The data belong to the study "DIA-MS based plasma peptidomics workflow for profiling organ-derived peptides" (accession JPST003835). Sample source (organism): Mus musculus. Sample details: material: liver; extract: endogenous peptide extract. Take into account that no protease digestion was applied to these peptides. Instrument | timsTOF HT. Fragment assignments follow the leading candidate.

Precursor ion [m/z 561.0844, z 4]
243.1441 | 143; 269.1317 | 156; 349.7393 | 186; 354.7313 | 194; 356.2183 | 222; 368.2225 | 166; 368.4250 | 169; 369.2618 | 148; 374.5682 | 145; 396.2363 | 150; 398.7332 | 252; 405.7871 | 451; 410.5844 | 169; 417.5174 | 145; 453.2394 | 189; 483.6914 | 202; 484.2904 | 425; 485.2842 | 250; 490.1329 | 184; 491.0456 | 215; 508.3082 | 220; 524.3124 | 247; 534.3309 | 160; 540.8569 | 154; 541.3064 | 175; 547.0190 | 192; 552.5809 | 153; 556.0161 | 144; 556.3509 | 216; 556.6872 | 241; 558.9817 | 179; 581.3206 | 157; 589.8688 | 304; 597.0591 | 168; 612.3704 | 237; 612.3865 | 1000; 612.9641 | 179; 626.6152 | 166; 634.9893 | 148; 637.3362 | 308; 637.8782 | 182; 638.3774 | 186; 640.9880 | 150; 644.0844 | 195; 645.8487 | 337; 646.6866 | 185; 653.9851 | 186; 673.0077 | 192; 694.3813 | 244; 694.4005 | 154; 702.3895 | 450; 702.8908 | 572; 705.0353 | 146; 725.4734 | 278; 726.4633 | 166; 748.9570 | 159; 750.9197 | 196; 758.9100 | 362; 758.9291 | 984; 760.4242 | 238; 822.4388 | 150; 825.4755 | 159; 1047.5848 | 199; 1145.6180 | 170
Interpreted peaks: b5 = 612.3865; y12^2 = 758.9291; y11^2 M+1 = 702.8908; y11^2 = 702.3895; b4 = 484.2904; y10^2 = 645.8487; y10-17^2 = 637.3362; b6 = 725.4734; y8^2 = 524.3124; int(LIE) = 356.2183; y4 = 508.3082; y8 = 1047.5848; b11-17^2 M+1 = 638.3774; b11-17^2 = 637.8782; y9^2 = 581.3206; y5 = 694.4005; y6 = 822.4388; b3 = 369.2618
Rank 1: RVLDKILIENPKQWLTFK (high)
Formula: C106H173N27O26
Mass error: +1.8 ppm
Bonds covered: 11 of 17
Source protein: N-acetyltaurine hydrolase (Pter, Q60866)
Protein positions: 332-349
Species: Mus musculus
Order not fixed by the main ion series: R1-L3, P11-K12, L15-K18